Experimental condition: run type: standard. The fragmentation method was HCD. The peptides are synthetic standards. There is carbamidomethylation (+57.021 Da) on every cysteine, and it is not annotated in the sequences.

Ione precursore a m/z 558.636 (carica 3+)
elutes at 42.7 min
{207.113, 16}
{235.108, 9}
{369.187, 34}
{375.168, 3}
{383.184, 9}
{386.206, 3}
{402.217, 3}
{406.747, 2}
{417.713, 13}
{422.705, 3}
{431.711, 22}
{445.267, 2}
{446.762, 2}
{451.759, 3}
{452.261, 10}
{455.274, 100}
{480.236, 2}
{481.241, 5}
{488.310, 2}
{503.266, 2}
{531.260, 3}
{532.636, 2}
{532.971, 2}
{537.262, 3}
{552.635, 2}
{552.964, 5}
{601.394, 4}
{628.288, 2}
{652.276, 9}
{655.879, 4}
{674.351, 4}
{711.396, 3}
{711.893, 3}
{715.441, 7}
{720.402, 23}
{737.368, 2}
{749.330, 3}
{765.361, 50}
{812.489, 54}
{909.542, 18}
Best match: SFEKCLPPNLDLLK
Confidence: high
PTMs: only the fixed ones
Elemental formula: C76H124N18O22S
Monoisotopic mass: 1672.8858 Da
Explained intensity: 80%
Measured neutral mass: 1672.886 Da
Residues the ladder does not order: S1-F2, K4-C5, D11-K14
Peak labels: 488.310 = y(4), 601.394 = y(5), 715.441 = y(6), 812.489 = y(7), 406.747 = y(7)(2+), 909.542 = y(8), 455.274 = y(8)(2+), 655.879 = y(11)(2+), 720.402 = y(12)(2+), 235.108 = b(2), 652.276 = b(5), 765.361 = b(6), 383.184 = b(6)(2+), 431.711 = b(7)(2+), 480.236 = b(8)(2+), 537.262 = b(9)(2+), 446.762 = y(8)-17(2+), 711.396 = y(12)-18(2+), 711.893 = y(12)-17(2+), 422.705 = b(7)-18(2+), 207.113 = a(2), 737.368 = a(6), 552.635 = p-18(3+), 552.964 = p-17(3+), 402.217 = internal KCL, 531.260 = internal EKCL